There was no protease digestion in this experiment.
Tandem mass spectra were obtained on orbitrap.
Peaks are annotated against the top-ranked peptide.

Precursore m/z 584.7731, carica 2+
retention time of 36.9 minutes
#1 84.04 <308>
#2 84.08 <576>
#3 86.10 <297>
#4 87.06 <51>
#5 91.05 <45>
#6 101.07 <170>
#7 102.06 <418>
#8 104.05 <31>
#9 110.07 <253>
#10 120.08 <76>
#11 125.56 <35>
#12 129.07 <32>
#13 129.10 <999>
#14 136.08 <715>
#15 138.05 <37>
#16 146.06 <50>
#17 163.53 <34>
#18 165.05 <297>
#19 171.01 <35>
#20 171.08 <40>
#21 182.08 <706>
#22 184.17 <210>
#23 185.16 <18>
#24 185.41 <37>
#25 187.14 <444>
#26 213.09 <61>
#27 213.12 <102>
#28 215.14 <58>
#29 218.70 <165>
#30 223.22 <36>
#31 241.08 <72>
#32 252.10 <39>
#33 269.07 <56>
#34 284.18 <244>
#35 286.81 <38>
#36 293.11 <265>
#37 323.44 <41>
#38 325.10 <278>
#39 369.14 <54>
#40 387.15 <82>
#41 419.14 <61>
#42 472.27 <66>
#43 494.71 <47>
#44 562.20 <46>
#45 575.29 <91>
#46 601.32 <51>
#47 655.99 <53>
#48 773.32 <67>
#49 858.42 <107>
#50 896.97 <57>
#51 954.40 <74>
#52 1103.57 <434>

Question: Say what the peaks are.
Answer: 182.08 is y1 | 954.40 is y7 | 215.14 is b2 | 472.27 is b4 | 601.32 is b5 | 858.42 is b7 | 293.11 is y2-H2O | 187.14 is a2 | 84.04 is imm(E-H2O) | 84.08 is imm(K-NH3) | 86.10 is imm(L/I) | 101.07 is imm(Q) | 102.06 is imm(E) | 136.08 is imm(Y)

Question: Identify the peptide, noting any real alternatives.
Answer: TLKEEQEEY (confident)

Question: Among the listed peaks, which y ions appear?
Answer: y1 and y7.

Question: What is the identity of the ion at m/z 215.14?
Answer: m/z 215.14 is b2: the first 2 residues (TL), charge 1+.

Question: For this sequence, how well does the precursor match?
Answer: theoretical_mz=584.7721; error=+1.8 ppm.